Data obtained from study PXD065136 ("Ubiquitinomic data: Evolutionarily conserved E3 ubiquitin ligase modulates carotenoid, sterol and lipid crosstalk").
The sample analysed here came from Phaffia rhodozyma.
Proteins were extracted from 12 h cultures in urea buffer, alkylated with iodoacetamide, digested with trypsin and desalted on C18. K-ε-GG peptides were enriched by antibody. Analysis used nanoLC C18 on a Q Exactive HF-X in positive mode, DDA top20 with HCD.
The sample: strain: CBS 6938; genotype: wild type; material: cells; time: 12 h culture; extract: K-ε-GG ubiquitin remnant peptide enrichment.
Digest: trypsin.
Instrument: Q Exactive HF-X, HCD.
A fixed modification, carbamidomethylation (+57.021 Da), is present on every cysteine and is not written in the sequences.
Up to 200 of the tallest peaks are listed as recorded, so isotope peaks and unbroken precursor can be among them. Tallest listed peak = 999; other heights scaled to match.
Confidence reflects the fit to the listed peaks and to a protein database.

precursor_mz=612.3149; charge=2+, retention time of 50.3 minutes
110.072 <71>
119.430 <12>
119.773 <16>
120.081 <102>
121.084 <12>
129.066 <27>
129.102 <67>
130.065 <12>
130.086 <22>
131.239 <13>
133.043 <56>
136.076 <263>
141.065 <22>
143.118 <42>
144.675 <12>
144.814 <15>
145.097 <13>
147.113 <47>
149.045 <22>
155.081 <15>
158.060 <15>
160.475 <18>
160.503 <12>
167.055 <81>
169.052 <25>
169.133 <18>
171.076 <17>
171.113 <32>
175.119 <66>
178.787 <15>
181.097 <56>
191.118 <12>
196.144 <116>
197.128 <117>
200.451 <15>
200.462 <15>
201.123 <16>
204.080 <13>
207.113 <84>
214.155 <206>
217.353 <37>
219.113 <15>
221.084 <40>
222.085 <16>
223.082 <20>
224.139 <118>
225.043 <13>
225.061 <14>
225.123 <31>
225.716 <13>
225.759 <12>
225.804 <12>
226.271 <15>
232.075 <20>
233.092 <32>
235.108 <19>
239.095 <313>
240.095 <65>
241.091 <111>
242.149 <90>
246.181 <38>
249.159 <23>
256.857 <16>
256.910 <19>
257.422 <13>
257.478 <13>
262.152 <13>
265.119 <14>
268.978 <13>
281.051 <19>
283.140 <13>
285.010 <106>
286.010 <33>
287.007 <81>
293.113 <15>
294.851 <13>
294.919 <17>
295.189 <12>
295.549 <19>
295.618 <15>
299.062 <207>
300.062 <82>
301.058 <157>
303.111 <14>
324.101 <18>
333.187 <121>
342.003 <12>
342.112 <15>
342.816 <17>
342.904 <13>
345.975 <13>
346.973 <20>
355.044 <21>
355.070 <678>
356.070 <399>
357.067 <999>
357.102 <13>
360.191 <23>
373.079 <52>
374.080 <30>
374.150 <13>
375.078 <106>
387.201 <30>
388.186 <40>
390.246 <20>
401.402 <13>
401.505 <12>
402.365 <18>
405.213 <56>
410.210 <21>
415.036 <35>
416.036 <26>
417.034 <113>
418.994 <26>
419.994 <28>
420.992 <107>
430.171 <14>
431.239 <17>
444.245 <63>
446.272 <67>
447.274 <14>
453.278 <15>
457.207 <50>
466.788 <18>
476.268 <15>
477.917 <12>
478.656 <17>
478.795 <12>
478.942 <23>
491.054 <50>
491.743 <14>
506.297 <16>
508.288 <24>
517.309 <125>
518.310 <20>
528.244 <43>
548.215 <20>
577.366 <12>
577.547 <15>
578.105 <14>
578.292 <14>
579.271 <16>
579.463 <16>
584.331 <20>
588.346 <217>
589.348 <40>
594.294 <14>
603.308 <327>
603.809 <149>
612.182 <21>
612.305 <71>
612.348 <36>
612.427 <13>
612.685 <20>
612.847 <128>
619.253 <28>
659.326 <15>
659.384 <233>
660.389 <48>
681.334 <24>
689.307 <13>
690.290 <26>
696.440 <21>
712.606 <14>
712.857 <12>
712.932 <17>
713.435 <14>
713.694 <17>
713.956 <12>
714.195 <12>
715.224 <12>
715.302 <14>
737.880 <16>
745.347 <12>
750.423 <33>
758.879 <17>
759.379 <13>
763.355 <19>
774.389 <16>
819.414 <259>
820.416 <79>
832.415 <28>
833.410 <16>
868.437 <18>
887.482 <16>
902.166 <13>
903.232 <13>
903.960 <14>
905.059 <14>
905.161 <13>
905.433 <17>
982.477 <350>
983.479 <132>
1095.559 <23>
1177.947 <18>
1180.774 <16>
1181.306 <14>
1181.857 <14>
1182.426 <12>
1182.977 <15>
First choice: QLYCAAAIGTR
Posterior probability: 99%
Also possible: none found
Modifications: only the fixed ones
Molecular formula: C52H86N16O16S
Theoretical neutral mass: 1222.6128 Da
Matched intensity: 32%
Bond coverage: 9 of 10
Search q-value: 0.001
Neutral mass: 1222.615 Da
Residues whose order the peaks leave open: G9-T10
Marked peaks:
ion	m/z
immonium C(cam)	133.043
immonium Y	136.076
y1	175.119
a2	214.155
b2-H2O	224.139
b2-NH3	225.123
b2	242.149
internal CAA	303.111
y3	333.187
internal CAAA	374.150
b3-H2O	387.201
b3-NH3	388.186
b3	405.213
y8 2+	410.210
y4	446.272
y4 isotope	447.274
y9 2+	491.743
y5	517.309
y5 isotope	518.310
b4-NH3	548.215
y6	588.346
y6 isotope	589.348
parent-H2O 2+	603.308
parent-H2O 2+ isotope	603.809
b5-NH3	619.253
y7	659.384
y7 isotope	660.389
b6-H2O	689.307
b6-NH3	690.290
y8	819.414
y8 isotope	820.416
y9	982.477
y9 isotope	983.479
y10	1095.559